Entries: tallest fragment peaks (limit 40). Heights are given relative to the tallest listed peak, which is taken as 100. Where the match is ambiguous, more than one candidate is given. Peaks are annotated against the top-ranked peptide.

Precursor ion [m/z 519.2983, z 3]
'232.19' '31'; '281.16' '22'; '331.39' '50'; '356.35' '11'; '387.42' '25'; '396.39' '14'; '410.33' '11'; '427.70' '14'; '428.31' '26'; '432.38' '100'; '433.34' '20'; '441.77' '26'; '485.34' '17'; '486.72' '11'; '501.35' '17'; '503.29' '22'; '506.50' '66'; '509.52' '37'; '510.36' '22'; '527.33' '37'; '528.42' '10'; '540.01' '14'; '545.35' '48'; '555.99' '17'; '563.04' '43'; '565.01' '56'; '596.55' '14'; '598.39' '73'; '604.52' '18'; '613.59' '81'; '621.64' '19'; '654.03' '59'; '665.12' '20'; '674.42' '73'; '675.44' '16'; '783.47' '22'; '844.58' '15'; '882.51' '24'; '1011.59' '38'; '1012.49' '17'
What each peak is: 432.38 (y4); 613.59 (b13++); 674.42 (y6); 506.50 (b11++); 654.03 (b14-H2O++); 565.01 (y11++); 331.39 (y3); 545.35 (y5); 563.04 (b12++); 1011.59 (b11); 527.33 (b6); 232.19 (y2); 441.77 (b10++); 428.31 (b5); 387.42 (y7++); 882.51 (b10); 783.47 (b9); 665.12 (y13++); 433.34 (y4 13C); 621.64 (y12++); 604.52 (b13-H2O++); 555.99 (y11-H2O++); 1012.49 (b11 13C); 675.44 (y6 13C); 844.58 (y8); 410.33 (b5-H2O); 486.72 (y9++); 528.42 (b6 13C)
Candidate peptides:
  GGLSLVGQAVEITVGR (prob. 0.99)
Formula: C67H118N20O22 | Monoisotopic mass: 1554.8730 Da | Precursor error: +0.1 ppm | Bond coverage: 12 of 15 | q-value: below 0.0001 | Observed mass: 1554.873 Da

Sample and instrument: The study covers Bathymodiolus thermophilus and Bathymodiolus azoricus. Experimental condition: material: gill tissue. Digested with trypsin. Low-resolution MS/MS; allow 0.5 m/z on fragment masses.